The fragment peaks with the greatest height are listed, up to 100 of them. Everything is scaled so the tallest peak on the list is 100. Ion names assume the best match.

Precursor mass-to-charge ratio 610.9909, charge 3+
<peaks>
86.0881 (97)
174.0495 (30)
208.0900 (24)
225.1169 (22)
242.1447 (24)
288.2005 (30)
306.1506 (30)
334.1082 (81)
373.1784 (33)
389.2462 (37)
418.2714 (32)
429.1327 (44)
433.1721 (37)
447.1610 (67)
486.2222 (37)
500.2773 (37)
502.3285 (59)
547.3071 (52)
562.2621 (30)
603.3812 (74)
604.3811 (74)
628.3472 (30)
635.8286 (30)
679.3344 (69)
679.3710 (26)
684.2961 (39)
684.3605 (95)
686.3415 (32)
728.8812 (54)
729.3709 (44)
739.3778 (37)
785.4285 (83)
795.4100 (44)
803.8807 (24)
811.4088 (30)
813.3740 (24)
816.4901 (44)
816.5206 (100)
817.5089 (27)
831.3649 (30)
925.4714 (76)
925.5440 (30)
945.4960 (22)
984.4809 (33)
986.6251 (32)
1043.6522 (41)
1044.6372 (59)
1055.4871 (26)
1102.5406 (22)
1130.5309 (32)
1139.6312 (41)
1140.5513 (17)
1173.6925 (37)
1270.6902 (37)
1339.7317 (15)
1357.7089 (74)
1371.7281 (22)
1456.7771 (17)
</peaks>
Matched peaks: y2 (288.2005); y3 (389.2462); b4-H2O (429.1327); b4 (447.1610); y4 (502.3285); y5 (603.3812); y7 (816.4901)
Peptide matches:
- (+42.01)-MDTGVIEGGLNVTLTIR (fairly high, 90%)
Mods: acetylation on the N-terminus; Calculated mass: 1829.9557 Da; Precursor mass error: -2.6 ppm; Bonds covered: 6 of 16; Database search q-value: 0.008; Protein: Poly(rC)-binding protein 2 (PCBP2, Q15366); Position in protein: 1-17; Protein's organism: Homo sapiens; Measured neutral mass: 1829.951 Da; Order taken from the database: M1-G4, V5-L10, N11-V12, I16-R17

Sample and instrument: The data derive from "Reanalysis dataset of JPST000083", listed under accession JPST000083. Organism(s): Homo sapiens. Recorded for this sample: strain: 414C2 induced pluripotent stem cell line; material: cells. Proteins were digested with trypsin. These spectra were measured on TripleTOF 5600.